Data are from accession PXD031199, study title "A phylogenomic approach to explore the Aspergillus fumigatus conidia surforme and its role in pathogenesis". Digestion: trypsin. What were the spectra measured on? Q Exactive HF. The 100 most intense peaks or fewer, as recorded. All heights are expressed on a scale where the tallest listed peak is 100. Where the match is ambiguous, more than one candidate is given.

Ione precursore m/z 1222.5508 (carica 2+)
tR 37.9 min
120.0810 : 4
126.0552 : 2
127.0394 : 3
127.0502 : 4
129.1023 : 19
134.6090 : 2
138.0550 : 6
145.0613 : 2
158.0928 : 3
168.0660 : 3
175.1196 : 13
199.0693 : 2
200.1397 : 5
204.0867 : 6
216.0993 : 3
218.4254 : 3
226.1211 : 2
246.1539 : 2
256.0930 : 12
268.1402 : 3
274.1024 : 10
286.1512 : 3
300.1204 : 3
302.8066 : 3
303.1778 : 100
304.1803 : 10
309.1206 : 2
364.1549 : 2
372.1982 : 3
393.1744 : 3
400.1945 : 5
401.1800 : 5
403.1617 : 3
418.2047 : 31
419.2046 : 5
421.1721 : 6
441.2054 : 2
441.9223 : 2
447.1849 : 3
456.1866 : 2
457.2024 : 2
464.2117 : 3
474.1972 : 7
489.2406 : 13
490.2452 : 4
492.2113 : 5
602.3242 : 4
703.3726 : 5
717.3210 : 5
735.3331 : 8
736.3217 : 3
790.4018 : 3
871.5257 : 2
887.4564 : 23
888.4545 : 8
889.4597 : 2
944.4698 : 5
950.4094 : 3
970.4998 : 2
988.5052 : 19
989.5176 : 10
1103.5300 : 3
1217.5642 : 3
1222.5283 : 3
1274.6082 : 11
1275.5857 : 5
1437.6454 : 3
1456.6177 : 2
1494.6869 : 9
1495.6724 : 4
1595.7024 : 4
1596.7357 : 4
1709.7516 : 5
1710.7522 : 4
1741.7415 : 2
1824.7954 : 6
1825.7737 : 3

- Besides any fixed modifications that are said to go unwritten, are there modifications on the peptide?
  Yes. The peptide carries the following: deamidation on N21.

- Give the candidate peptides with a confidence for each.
  1) GSEFAKDNTGYGNDTPSTLAN[Deamidated]GAR (confident)

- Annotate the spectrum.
  120.0810 [imm(F)], 127.0502 [b2-18], 145.0613 [b2], 158.0928 [y1-17], 175.1196 [y1], 200.1397 [internal AK], 216.0993 [internal NT], 246.1539 [y2], 256.0930 [b3-18], 274.1024 [b3], 286.1512 [y3-17], 303.1778 [y3], 304.1803 [y3 M+1], 393.1744 [a4], 400.1945 [y4-18], 401.1800 [y4-17], 403.1617 [b4-18], 418.2047 [y4], 419.2046 [y4 M+1], 421.1721 [b4], 464.2117 [a5], 474.1972 [b5-18], 489.2406 [y5], 490.2452 [y5 M+1], 492.2113 [b5], 602.3242 [y6], 703.3726 [y7], 717.3210 [b7-18], 735.3331 [b7], 790.4018 [y8], 887.4564 [y9], 888.4545 [y9 M+1], 889.4597 [y9 M+2], 950.4094 [b9], 970.4998 [y10-18], 988.5052 [y10], 1103.5300 [y11], 1217.5642 [y12], 1274.6082 [y13], 1437.6454 [y14], 1456.6177 [b14], 1494.6869 [y15], 1595.7024 [y16], 1709.7516 [y17], 1710.7522 [y17 M+1], 1741.7415 [b17], 1824.7954 [y18], 1825.7737 [b18-17]

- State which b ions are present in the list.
  b2, b3, b4, b5, b7, b9, b14 and b17.

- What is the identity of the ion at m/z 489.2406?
  At m/z 489.2406: y5, corresponding to the last 5 residues (ANGAR), charge 1+.